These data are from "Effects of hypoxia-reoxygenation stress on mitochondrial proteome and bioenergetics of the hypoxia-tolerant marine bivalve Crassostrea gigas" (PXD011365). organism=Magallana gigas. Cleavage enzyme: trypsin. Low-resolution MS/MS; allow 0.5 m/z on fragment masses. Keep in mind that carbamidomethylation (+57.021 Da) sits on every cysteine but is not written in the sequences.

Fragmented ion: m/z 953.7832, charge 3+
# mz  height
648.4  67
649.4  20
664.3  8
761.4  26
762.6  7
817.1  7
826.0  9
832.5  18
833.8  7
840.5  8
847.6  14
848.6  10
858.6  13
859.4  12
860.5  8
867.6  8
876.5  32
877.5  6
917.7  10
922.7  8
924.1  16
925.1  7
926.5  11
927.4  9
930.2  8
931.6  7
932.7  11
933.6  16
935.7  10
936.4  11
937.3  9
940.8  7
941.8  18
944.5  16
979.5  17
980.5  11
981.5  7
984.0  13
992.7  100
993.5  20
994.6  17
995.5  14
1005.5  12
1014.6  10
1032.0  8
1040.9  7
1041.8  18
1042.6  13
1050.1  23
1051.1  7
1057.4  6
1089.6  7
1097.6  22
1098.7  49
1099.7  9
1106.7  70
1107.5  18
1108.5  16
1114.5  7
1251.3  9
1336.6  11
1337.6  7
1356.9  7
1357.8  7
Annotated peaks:
648.4 → y5+
649.4 → y5+ 13C
664.3 → b6+
761.4 → y6+
826.0 → b15++
832.5 → y7+
867.6 → b16-H2O++
876.5 → b16++ or b8+
979.5 → y8+
980.5 → y8+ 13C
992.7 → y17++
1005.5 → b18-H2O++
1014.6 → b18++
1050.1 → b19++
1089.6 → y19-H2O++
1097.6 → b20-H2O++
1098.7 → y19++
1106.7 → b20++
Sequence: SSEM(ox)NVLVPKDDGDFTEFALPEQFK
Estimated confidence: 90%
PTMs: oxidation on M4
Formula: C127H191N29O44S
Monoisotopic mass: 2858.3320 Da
Backbone bonds with an ion: 7 of 24
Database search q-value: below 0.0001
Neutral mass: 2858.328 Da
Order taken from the database: S1-V6, L7-V8, P9-F15, T16-E17, P21-K25